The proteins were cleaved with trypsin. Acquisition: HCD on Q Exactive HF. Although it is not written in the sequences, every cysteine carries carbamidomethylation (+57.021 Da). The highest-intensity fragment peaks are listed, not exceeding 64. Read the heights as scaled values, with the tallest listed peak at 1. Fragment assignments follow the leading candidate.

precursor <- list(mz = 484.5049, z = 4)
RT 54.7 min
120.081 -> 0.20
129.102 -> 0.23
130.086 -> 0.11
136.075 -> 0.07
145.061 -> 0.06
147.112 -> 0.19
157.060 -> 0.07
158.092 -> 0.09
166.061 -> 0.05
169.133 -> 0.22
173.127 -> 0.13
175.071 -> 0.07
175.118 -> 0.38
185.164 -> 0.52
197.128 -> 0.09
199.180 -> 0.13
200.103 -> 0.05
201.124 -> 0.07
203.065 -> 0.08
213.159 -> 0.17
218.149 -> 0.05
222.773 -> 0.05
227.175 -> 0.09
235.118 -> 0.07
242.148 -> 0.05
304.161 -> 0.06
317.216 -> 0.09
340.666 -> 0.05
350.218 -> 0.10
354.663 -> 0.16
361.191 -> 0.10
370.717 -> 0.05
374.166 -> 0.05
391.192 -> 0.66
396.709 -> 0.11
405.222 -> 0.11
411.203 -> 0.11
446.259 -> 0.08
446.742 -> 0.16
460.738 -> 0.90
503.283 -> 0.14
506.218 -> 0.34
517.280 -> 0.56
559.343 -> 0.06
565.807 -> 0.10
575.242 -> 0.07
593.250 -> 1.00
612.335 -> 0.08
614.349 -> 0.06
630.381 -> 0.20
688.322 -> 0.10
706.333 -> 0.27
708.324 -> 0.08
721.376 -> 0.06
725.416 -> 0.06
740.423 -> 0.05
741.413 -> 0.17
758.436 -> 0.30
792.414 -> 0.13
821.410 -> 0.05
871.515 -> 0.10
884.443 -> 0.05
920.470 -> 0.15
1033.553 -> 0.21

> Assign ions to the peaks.
175.118 -> y1 +R; 304.161 -> y2 +E; 391.192 -> y3 +S; 506.218 -> y4 +D; 593.250 -> y5 +S; 706.333 -> y6 +L; 213.159 -> b2 +VL; 350.218 -> b3 +H; 721.376 -> b6 +SFH; 361.191 -> b6++; 792.414 -> b7 +A; 396.709 -> b7++; 920.470 -> b8 +Q; 460.738 -> b8++; 1033.553 -> b9 +L; 517.280 -> b9++; 565.807 -> b10++ +P; 158.092 -> y1-NH3; 374.166 -> y3-NH3; 575.242 -> y5-H2O; 688.322 -> y6-H2O; 884.443 -> y8-H2O; 185.164 -> a2; 169.133 -> int PV-CO; 173.127 -> int LS-CO; 175.071 -> int SD-CO; 197.128 -> int PV; 200.103 -> int AQ; 201.124 -> int LS; 203.065 -> int SD; 242.148 -> int QL; 120.081 -> imm F

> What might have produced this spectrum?
VLHSFHAQLPVLSDSER (prob. 99%)

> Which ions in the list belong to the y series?
y1, y2, y3, y4, y5 and y6.

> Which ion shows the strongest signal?
Ion y5 is the peak at m/z 593.250: the last 5 residues (SDSER), charge 1+.